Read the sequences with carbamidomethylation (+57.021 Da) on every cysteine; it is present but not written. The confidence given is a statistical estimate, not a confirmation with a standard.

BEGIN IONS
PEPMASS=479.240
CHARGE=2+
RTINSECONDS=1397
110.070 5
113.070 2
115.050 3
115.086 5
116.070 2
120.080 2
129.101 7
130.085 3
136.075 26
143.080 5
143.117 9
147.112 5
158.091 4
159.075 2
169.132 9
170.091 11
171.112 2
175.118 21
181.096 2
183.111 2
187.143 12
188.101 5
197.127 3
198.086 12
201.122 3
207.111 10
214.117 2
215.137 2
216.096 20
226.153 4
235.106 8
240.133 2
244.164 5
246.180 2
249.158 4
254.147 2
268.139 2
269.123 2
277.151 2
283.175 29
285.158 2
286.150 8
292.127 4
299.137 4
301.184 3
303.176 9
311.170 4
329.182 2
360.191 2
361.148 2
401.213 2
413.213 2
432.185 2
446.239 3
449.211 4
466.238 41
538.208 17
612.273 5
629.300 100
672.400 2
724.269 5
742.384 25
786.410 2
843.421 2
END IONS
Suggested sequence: GGTLYYQR - very strong, 99%
Modified residues: none
From protein: Zinc finger and BTB domain-containing protein 11 (ZBTB11, O95625)
Residues: 44-51
Species: Homo sapiens
Residues the ladder does not order: none
Peak annotations:
| m/z | ion |
|---|---|
| 175.118 | y1 |
| 303.176 | y2 |
| 466.238 | y3 |
| 629.300 | y4 |
| 742.384 | y5 |
| 115.050 | b2 |
| 216.096 | b3 |
| 329.182 | b4 |
| 158.091 | y1-NH3 |
| 286.150 | y2-NH3 |
| 449.211 | y3-NH3 |
| 612.273 | y4-NH3 |
| 413.213 | y6-H2O^2 |
| 198.086 | b3-H2O |
| 311.170 | b4-H2O |
| 188.101 | a3 |
| 301.184 | a4 |
| 159.075 | internal-GT |
| 187.143 | internal-TL-CO |
| 197.127 | internal-TL-H2O |
| 215.137 | internal-TL |
| 249.158 | internal-LY-CO |
| 277.151 | internal-LY |
| 292.127 | internal-YQ |
| 136.075 | imm. Y |

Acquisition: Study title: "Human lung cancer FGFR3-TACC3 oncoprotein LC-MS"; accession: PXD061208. Sample organism: Homo sapiens. The study looks for interaction partners that may mediate oncogenesis driven by the FGFR3-TACC3 fusion in lung cancer. FLAG immunoprecipitates from A549 cells expressing FGFR3 or one of two FGFR3-TACC3 fusion variants (FTS, FTL) were analysed by label-free quantitative proteomics. Experimental condition: strain: A549; material: cell lysate immunoprecipitate; extract: anti-FLAG immunoprecipitation. Proteolysis was carried out with trypsin. Run on Orbitrap Exploris 480, fragmented with HCD.